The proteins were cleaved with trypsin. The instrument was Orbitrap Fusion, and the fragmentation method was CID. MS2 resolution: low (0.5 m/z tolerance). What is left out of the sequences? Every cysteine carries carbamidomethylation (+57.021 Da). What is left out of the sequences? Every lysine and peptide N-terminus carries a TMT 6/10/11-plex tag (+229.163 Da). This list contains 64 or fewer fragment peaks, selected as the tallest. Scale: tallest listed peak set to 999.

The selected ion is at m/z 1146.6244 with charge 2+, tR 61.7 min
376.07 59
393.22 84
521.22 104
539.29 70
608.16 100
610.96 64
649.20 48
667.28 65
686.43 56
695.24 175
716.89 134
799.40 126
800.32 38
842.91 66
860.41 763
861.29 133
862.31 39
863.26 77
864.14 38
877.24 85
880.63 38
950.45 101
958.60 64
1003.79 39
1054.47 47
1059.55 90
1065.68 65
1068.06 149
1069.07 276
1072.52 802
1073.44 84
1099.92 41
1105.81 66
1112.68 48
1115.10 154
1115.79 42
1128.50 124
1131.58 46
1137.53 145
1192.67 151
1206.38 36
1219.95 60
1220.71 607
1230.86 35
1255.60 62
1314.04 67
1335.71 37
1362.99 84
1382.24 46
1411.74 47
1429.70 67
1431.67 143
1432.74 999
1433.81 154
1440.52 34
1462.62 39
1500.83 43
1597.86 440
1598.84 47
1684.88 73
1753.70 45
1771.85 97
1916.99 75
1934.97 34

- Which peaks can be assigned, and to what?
  y2 at 539.29, y3 at 686.43, y5 at 860.41, y7 at 1072.52, y8 at 1429.70, y9 at 1500.83, y10 at 1597.86, y10(2+) at 799.40, y11 at 1684.88, y11(2+) at 842.91, y12 at 1771.85, y13(2+) at 950.45, b1 at 393.22, b2 at 521.22, b3 at 608.16, b4 at 695.24, b6 at 863.26, b7 at 1220.71, b9 at 1432.74, b9(2+) at 716.89, b13 at 1916.99, y7-H2O at 1054.47, y8-H2O at 1411.74, a4 at 667.28, a7 at 1192.67, prec-H2O(2+) at 1137.53, y5+i at 861.29, b6+i at 864.14, y7+i at 1073.44, b9+i at 1433.81, y10+i at 1598.84

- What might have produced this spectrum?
  YQSSPAKPDSSFYK, probability 99%

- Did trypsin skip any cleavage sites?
  None.

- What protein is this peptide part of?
  Band 3 anion transport protein (SLC4A1, P02730), residues 347 to 360.

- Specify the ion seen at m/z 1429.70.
  Ion y8 is the peak at m/z 1429.70: the last 8 residues (KPDSSFYK), charge 1+.

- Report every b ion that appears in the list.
  b1, b2, b3, b4, b6, b7, b9 and b13.